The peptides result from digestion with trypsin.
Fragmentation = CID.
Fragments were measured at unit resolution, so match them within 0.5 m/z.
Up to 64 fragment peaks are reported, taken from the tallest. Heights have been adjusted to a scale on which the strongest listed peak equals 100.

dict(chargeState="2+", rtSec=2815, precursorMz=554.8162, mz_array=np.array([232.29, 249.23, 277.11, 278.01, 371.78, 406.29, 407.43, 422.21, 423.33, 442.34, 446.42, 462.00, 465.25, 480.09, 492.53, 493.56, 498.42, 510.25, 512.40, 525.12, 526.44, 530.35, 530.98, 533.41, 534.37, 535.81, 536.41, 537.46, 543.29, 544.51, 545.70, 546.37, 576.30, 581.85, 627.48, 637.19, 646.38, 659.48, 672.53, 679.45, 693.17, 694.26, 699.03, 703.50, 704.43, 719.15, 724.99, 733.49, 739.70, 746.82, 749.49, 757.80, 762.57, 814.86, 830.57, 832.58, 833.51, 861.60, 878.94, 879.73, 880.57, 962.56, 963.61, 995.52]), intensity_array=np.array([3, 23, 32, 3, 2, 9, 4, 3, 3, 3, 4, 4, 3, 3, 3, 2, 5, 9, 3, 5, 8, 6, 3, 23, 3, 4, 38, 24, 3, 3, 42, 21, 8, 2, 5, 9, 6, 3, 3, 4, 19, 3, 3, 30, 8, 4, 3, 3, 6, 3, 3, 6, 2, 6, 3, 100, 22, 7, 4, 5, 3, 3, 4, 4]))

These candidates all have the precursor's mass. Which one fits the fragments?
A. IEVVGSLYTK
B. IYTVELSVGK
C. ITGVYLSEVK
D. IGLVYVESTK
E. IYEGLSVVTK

E
The b and y ions that match come to 4 for A, 6 for B, 5 for C, 5 for D and 13 for E.

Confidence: very high
Peaks accounted for:
| m/z | ion |
|---|---|
| 249.23 | a2 |
| 277.11 | b2 |
| 406.29 | b3 |
| 446.42 | y4 |
| 533.41 | y5 |
| 534.37 | y5 13C |
| 545.70 | p-H2O^2 |
| 576.30 | b5 |
| 703.50 | y7 |
| 704.43 | y7 13C |
| 762.57 | b7 |
| 832.58 | y8 |
| 833.51 | y8 13C |
| 861.60 | b8 |
| 962.56 | b9 |
| 995.52 | y9 |